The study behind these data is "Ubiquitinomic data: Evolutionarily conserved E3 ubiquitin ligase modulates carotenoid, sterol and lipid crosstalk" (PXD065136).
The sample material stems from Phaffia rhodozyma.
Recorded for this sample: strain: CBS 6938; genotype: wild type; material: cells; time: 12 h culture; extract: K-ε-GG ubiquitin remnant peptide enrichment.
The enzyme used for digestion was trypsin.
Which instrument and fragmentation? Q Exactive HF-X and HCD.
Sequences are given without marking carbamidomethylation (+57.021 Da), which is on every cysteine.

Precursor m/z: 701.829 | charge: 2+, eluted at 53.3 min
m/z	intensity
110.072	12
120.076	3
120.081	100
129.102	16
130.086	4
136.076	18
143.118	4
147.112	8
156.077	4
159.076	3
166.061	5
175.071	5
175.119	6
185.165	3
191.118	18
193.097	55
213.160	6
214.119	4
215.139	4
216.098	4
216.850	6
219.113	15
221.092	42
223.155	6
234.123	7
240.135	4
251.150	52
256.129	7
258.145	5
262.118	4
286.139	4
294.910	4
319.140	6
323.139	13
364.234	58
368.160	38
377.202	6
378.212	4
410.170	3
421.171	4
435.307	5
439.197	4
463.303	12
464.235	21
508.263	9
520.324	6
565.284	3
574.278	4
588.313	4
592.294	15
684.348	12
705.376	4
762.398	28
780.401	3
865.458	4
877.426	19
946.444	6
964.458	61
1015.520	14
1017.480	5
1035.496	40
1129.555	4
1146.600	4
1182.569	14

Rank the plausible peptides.
GYFASDGLQSTEK [high, 99%]

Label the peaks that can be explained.
mz,ion
120.081,imm F
964.458,y9
193.097,a2
221.092,b2
1035.496,y10
368.160,b3
762.398,y7
464.235,y4
877.426,y8
136.076,imm Y
191.118,int. FA-CO
129.102,y1-H2O
592.294,y5
219.113,int. FA
1182.569,y11
147.112,y1
377.202,y3
946.444,y9-H2O
1017.480,y10-H2O
258.145,y2-H2O
705.376,y6
130.086,y1-NH3
574.278,y5-H2O
216.098,int. QS
286.139,int. DGL
439.197,b4
421.171,int. FASD
159.076,int. AS

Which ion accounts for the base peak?
The ion imm F gives the peak at m/z 120.081; it corresponds to the immonium ion of phenylalanine.